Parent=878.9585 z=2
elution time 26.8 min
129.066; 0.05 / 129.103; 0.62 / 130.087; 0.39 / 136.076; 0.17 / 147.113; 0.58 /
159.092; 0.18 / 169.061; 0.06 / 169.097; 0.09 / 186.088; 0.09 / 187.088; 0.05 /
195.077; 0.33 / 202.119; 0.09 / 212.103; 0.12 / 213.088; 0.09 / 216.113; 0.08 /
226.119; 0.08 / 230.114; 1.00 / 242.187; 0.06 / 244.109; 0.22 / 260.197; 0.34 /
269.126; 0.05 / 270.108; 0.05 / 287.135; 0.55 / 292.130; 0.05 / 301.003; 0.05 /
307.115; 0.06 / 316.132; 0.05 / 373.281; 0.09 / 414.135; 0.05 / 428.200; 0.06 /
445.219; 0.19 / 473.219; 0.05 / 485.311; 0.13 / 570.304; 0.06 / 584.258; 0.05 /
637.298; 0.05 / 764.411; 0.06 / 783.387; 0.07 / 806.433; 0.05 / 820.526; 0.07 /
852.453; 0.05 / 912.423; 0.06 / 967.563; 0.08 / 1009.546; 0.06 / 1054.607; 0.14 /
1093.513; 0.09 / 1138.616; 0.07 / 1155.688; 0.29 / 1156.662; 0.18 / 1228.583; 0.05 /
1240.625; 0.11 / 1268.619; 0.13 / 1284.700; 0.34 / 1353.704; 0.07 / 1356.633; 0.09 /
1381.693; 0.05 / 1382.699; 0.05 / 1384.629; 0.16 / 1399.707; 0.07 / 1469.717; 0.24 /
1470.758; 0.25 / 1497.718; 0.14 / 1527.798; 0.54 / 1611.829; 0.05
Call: TQGWETSFRYQIIK - 99%
PTMs: none; Formula: C81H121N21O23; Precursor mass error: +4.6 ppm; Cleavages seen: 8 of 13; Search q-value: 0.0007; From protein: Putative Vitamin B12 transporter BtuB (NITMOv2_1830, A0A0K2GBC1); Residues: 537-550
Fragment annotation:
* 129.103 = y1-H2O
* 130.087 = y1-NH3
* 136.076 = imm Y
* 147.113 = y1
* 159.092 = imm W
* 186.088 = internal QG
* 202.119 = a2
* 212.103 = b2-H2O
* 213.088 = b2-NH3
* 216.113 = internal GW-CO
* 230.114 = b2
* 242.187 = y2-H2O
* 244.109 = internal GW
* 260.197 = y2
* 269.126 = b3-H2O
* 270.108 = b3-NH3
* 287.135 = b3
* 292.130 = internal YQ
* 316.132 = internal WE
* 373.281 = y3
* 445.219 = a4
* 473.219 = b4
* 1054.607 = y8
* 1093.513 = b9
* 1284.700 = y10
* 1356.633 = a11
* 1384.629 = b11
* 1469.717 = a12
* 1497.718 = b12
* 1527.798 = y12

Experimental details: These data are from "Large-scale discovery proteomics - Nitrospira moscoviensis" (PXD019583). The origin of the sample is Nitrospira moscoviensis. Experimental condition: strain: M-1; genome: NZ_CP011801.1; material: cells; medium: NOB mineral salts medium with nitrite; setting: membrane bioreactor, steady state; extract: membrane protein fraction (DDM solubilised). Enzyme: trypsin. Data acquired on Q Exactive.